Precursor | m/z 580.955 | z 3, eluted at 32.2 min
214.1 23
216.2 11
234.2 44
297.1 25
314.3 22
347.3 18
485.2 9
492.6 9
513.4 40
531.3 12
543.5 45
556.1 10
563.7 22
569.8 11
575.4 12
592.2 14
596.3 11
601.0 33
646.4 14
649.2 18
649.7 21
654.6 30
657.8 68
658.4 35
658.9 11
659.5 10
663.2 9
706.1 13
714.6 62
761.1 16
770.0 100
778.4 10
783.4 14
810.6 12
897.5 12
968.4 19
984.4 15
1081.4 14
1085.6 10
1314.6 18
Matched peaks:
ion	m/z
y2+	234.2
y3+	347.3
y5+	531.3
y6+	646.4
y7+	783.4
y8+	897.5
y9+	984.4
y10+	1085.6
y10++	543.5
y11++	601.0
y12+	1314.6
y12++	657.8
y13++	714.6
y14++	778.4
b3+	314.3
y2-H2O+	216.2
b3-NH3+	297.1
precursor-H2O+++	575.4
Peptide call: GQQINDTSNHDALLSK (firm, 99%)
Modified residues: none | Molecular formula: C71H117N23O28 | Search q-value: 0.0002 | Termini: one end was not made by the enzyme | Stretches of unproven order: G1-Q2, A12-L13, S15-K16

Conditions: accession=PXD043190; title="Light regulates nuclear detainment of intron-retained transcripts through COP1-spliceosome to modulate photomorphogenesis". Sample origin: Arabidopsis thaliana. Sample conditions: genotype: DCS6 overexpression (YFP tag); treatment: immunoprecipitation bait DCS6 (YFP tag). The digestion used trypsin. Instrument and fragmentation method: Orbitrap Fusion, HCD. Fragment tolerance: 0.5 m/z.